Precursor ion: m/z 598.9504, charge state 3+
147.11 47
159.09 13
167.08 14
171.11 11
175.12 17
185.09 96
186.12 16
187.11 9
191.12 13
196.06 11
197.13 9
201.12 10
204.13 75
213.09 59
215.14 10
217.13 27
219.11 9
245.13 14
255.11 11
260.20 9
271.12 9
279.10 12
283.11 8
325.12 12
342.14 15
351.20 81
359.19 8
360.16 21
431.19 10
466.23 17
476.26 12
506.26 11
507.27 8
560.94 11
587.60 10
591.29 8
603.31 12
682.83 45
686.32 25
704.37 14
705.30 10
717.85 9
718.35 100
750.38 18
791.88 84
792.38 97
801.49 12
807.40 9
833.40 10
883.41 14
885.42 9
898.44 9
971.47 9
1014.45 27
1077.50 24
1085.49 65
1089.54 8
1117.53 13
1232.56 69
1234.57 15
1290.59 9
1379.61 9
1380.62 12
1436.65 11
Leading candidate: DPFAMRPFFGYN[Deamidated]FGK, probability 99%
Mods: deamidation on N12
Monoisotopic mass: 1793.8236 Da
Precursor error: +3.2 ppm
Precursor neutral mass: 1793.829 Da
Annotated peaks: 147.11 -> y1 | 185.09 -> a2 | 186.12 -> y2-H2O | 187.11 -> y2-NH3 | 191.12 -> internal FA-CO | 204.13 -> y2 | 213.09 -> b2 | 217.13 -> internal PF-CO | 219.11 -> internal FA | 245.13 -> internal PF | 279.10 -> internal YN[Deamidated] | 342.14 -> b3-H2O | 351.20 -> y3 | 359.19 -> internal AMR | 360.16 -> b3 | 431.19 -> b4 | 466.23 -> y4 | 506.26 -> internal FAMR | 603.31 -> internal PFAMR | 682.83 -> y11++ | 686.32 -> y6 | 718.35 -> b6 | 791.88 -> y13++ | 792.38 -> y13++ isotope | 1077.50 -> y9

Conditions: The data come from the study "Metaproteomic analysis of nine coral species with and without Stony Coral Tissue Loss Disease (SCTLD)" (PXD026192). The protein sample was treated with trypsin for digestion. Acquisition was done on Orbitrap Fusion Lumos.